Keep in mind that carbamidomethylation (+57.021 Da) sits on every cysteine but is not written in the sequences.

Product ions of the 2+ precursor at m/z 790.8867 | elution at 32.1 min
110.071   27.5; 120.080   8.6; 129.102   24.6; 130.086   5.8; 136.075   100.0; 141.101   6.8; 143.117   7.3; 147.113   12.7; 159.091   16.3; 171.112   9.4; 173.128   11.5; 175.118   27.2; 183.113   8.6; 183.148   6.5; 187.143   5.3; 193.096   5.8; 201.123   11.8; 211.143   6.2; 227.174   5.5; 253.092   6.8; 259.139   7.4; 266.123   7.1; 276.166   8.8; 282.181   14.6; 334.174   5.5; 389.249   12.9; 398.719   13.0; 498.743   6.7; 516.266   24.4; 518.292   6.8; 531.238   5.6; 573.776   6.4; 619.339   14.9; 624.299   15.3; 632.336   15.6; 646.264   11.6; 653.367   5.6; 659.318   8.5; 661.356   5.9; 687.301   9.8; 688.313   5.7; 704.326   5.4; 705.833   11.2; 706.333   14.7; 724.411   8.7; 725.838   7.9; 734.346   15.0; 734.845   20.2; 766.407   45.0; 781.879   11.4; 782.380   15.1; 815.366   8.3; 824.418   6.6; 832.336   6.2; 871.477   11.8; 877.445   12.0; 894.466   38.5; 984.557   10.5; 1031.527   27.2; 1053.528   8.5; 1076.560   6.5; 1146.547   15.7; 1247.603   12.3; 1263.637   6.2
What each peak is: y1+ +R = 175.118; y2+ +T = 276.166; y3+ +L = 389.249; y4+ +E = 518.292; y5+ +T = 619.339; y6+ +F = 766.407; y7+ +Q = 894.466; y8+ +H = 1031.527; y8++ = 516.266; y9+ +D = 1146.547; y9++ = 573.776; y10+ +T = 1247.603; y10++ = 624.299; y11++ +Y = 705.833; y12++ +G = 734.346; b2+ +LG = 171.112; b3+ +Y = 334.174; b7+ = 815.366; y2-NH3+ = 259.139; y7-NH3+ = 877.445; y12-NH3++ = 725.838; a2+ = 143.117; parent-H2O++ = 781.879; parent-NH3++ = 782.380; internal DH = 253.092; internal HQ = 266.123; H immonium = 110.071; F immonium = 120.080; Y immonium = 136.075; y11++ iso1 = 706.333; y12++ iso1 = 734.845
Leading candidate: LGYTDHQFTELTR [0.99]
PTMs: none
Error: -2.7 ppm
Matched intensity: 65%
Bonds covered: 12 of 12
Protein: Citrate synthase, mitochondrial (CS, O75390)
Residues: 244-256
Species: Homo sapiens
Neutral mass: 1579.759 Da

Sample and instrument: The material is from Homo sapiens. The sample: run type: fraction series; strain: HCCLM3; material: cells; health: hepatocellular carcinoma; method: Q Exactive, data-dependent LC-MS/MS. Fragmentation method: HCD.